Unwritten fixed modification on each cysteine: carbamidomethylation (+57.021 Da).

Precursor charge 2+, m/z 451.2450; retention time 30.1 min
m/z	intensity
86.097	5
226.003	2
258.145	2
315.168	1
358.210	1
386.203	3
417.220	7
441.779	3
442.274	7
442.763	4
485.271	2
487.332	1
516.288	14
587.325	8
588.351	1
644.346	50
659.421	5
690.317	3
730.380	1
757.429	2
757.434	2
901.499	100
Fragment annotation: 86.097 = imm. L/I; 258.145 = b3; 315.168 = b4; 358.210 = a5; 386.203 = b5; 417.220 = y3; 485.271 = b6; 516.288 = y4; 587.325 = y5; 644.346 = y6; 757.429 = y7
Peptide matches:
1. SGLGAVQNR (prob. 99%)
Monoisotopic mass: 900.4777 Da; Error: -2.5 ppm; Share of listed intensity explained: 43%; Bonds covered: 5 of 8; Order not fixed by the main ion series: S1-G2, Q7-R9

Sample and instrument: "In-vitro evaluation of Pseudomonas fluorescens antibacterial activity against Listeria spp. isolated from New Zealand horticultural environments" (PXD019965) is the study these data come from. This one is from Pseudomonas fluorescens. Sample conditions: material: cells; medium: BHI broth; time: 24 h growth; extract: whole-cell lysate, tryptic digest. Proteins were cut into peptides with trypsin. The measurements were made on TripleTOF 6600.